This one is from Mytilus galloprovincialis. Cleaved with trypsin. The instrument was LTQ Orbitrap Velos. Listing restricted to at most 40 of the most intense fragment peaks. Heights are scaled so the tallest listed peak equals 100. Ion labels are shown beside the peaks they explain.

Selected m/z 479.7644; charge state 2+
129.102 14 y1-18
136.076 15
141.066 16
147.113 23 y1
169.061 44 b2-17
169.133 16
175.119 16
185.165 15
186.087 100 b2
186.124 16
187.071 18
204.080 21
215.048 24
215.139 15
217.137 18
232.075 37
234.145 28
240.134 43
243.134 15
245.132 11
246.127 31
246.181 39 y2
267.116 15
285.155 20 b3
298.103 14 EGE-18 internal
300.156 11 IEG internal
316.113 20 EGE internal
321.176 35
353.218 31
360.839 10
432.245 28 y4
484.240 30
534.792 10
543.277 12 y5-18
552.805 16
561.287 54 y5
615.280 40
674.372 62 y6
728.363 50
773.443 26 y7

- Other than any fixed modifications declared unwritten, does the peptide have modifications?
  Modifications to report: none.

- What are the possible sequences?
    ANVIEGEVK (99%)

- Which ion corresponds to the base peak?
  What appears at m/z 186.087 is b2, namely the first 2 residues (AN), charge 1+.

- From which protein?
  Prenylcysteine oxidase / farnesylcysteine lyase (MGAL_10B029304, A0A8B6ET55), residues 258 to 266.

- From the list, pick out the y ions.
  y1, y2, y4, y5, y6 and y7.